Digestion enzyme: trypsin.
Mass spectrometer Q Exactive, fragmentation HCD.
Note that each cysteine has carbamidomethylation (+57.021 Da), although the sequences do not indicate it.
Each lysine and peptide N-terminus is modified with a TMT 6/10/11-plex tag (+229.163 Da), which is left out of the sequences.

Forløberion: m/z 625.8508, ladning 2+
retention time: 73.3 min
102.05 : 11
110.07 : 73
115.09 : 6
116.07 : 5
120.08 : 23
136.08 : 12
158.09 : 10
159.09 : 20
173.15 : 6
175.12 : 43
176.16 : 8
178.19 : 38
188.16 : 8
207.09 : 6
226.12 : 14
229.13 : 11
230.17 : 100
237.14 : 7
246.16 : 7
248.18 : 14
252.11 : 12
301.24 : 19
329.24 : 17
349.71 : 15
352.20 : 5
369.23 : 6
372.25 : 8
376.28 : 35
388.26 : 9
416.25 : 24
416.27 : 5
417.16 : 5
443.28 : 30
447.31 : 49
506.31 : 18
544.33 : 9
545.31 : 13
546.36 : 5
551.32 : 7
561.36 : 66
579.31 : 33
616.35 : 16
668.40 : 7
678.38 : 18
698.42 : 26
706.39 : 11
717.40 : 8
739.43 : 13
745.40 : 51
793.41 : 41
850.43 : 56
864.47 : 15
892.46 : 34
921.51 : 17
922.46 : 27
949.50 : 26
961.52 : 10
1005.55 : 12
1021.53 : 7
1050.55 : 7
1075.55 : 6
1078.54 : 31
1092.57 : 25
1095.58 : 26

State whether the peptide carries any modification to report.
The answer is no.

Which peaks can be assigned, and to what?
230.17 is tag ion, 745.40 is b5, 175.12 is y1, 892.46 is b6, 922.46 is y8, 120.08 is Imm-F, 301.24 is a1, 506.31 is y4, 329.24 is b1, 616.35 is b4, 864.47 is a6, 545.31 is b3, 1005.55 is b7, 229.13 is y2-17, 102.05 is Imm-E, 706.39 is y6, 158.09 is y1-17, 717.40 is a5, 246.16 is y2, 416.27 is b2, 417.16 is SEAE internal

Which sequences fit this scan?
VSEAEFLAR (prob. 0.99)

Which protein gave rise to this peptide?
Transcription termination factor 4, mitochondrial (MTERF4, Q7Z6M4), residues 296 to 304.

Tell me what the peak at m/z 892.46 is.
At m/z 892.46: b6, corresponding to the first 6 residues (VSEAEF), charge 1+.

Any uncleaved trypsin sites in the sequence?
Zero missed sites.

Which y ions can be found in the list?
y1, y2, y4, y6 and y8.